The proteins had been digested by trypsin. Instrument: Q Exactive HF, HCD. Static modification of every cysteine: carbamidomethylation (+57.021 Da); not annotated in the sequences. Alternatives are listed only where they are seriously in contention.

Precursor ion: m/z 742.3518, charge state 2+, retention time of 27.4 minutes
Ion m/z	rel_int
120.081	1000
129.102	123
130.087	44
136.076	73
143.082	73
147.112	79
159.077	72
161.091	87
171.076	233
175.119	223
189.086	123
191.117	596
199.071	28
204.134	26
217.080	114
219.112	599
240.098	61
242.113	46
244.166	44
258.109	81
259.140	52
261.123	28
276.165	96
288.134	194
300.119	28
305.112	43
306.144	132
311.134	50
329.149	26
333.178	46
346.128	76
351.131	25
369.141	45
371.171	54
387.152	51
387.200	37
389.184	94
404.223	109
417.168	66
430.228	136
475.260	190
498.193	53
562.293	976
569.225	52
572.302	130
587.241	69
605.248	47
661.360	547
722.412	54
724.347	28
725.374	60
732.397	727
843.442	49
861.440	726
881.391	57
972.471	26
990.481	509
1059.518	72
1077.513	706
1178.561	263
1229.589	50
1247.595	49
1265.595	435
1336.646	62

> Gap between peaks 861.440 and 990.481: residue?
Peak-to-peak difference 129.041; matches glutamate (E), residue mass 129.043.

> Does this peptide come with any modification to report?
No.

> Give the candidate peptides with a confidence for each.
FASTSEEAVSAQTR 99%

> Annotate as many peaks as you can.
imm. F	120.08
y5	562.29
y7	732.40
y8	861.44
y10	1077.51
b2	219.11
a2	191.12
y6	661.36
y9	990.48
y12	1265.60
y11	1178.56
int ST-18	171.08
y1	175.12
b3-18	288.13
y4	475.26
b3	306.14
int ST	189.09
int SE	217.08
y3	404.22
y2	276.17
b4-18	389.18
int ST-28	161.09
int AS	159.08
y2-17	259.14
b6-18	605.25
y3-17	387.20
int SE-18	199.07
y9-18	972.47